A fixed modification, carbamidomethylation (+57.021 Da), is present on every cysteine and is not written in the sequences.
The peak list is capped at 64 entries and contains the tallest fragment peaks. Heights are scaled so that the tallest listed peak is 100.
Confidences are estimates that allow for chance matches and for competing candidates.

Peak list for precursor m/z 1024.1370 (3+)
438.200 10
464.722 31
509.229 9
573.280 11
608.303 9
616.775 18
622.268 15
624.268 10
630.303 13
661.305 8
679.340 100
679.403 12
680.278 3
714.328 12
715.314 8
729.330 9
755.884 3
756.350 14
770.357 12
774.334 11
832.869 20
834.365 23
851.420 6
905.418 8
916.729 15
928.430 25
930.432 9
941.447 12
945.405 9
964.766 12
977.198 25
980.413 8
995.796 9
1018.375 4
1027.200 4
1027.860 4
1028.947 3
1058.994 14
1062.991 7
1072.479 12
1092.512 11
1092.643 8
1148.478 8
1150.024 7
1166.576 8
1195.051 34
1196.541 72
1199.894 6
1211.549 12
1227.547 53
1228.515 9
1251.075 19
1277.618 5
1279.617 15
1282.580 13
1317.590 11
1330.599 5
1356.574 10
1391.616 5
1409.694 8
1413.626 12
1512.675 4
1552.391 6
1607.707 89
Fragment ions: [(438.200, "int(P(ox)GPP(ox)G)"), (464.722, "y10++"), (573.280, "y5"), (608.303, "b7"), (630.303, "y6"), (679.340, "b8"), (756.350, "y8-H2O"), (832.869, "y18++"), (928.430, "y10"), (1196.541, "y25++"), (1227.547, "y13"), (1356.574, "y14"), (1413.626, "y15"), (1607.707, "y17")]
Plausible peptides:
1) GLP(ox)GPP(ox)GAP(ox)GPQGFQGPPGEP(ox)GEPGGSGPM(ox)GPR (speculative, 30%)

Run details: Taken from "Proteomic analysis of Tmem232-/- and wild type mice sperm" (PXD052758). The biological source of the sample is Mus musculus. Experimental condition: material: sperm from caudal epididymis; time: 8 weeks old; multiplexed genotypes: Tmem232 knockout and wild type. Protein digestion was performed with trypsin. Data acquired on timsTOF Pro. Peaks come from MaxQuant's processed lists, in which most multiply charged fragments are given as 1+.